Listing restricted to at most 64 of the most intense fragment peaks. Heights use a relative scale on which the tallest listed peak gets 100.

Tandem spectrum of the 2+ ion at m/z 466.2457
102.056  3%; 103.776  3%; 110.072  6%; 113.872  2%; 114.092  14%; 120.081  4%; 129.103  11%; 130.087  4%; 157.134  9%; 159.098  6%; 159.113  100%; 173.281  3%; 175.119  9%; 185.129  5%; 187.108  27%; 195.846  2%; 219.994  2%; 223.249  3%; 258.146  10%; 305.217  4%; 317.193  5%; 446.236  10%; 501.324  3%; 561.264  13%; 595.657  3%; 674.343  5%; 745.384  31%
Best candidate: SVALDEAAR
ID confidence: 99%
Modified residues: none; Elemental formula: C38H66N12O15; Precursor mass error: -0.2 ppm; Intensity explained: 76%; Bonds covered: 6 of 8; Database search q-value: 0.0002; Source protein: Sugar ABC transporter (H16_B2201, Q0JZ41); Species: Cupriavidus necator; Precursor neutral mass: 930.477 Da
Peaks accounted for:
- a2, 159.113
- y7, 745.384
- b2, 187.108
- y5, 561.264
- y4, 446.236
- b3, 258.146
- internal AL-CO, 157.134
- y1, 175.119
- internal AL, 185.129
- y3, 317.193
- y6, 674.343
- Imm-E, 102.056

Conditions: Sampled organism(s): Cupriavidus necator H16. Sample conditions: strain: Re2058/pCB113 (derived from H16); material: promoter pull-down eluate from crude protein extract; medium: mineral salts medium with canola oil and urea; treatment: promoter DNA pull-down. Digest: trypsin. Instrument for these spectra: Q Exactive HF. Fragment m/z values are singly charged equivalents where a charge could be assigned, and as recorded otherwise.